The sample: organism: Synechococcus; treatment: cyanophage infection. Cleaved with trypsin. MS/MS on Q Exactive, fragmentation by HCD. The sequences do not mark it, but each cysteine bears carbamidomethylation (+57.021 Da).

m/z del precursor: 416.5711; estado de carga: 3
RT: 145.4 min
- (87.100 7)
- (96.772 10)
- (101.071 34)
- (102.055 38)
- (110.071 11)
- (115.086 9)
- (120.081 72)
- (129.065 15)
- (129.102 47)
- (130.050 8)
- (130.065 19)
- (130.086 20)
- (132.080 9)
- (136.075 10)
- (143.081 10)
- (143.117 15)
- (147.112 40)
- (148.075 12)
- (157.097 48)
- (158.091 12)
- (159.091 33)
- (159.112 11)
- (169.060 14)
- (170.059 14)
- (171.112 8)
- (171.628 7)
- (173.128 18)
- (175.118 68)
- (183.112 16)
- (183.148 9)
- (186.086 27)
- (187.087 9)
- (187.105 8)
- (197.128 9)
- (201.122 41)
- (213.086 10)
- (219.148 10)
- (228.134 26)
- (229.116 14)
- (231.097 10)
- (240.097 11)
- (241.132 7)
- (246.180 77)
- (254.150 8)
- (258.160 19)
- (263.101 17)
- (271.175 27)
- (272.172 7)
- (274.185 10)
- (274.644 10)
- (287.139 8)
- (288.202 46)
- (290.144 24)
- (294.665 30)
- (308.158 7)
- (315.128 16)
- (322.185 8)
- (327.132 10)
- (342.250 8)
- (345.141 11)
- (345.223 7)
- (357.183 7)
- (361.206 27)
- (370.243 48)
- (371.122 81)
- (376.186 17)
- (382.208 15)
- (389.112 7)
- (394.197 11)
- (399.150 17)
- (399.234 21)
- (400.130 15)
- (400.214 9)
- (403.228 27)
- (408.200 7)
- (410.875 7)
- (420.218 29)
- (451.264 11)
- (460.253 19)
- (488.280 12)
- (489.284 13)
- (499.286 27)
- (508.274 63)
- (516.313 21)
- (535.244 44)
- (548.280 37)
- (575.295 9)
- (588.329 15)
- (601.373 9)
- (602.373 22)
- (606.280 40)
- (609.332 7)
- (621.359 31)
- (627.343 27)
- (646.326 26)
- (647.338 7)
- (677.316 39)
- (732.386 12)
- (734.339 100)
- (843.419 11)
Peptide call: KAAVEQLFDVK
Probability correct: 99%
Mods: none | Intensity explained: 30% | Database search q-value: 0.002 | Measured neutral mass: 1246.691 Da
Marked peaks:
- 101.071: immonium Q
- 102.055: immonium E
- 120.081: immonium F
- 129.102: y1-H2O
- 130.086: y1-NH3
- 147.112: y1
- 183.112: b2-NH3
- 246.180: y2
- 254.150: b3-NH3
- 271.175: b3
- 342.250: a4
- 361.206: y3
- 370.243: b4
- 376.186: int LFD
- 499.286: b5
- 508.274: y4
- 609.332: b6-H2O
- 621.359: y5
- 627.343: b6
- 732.386: y6-NH3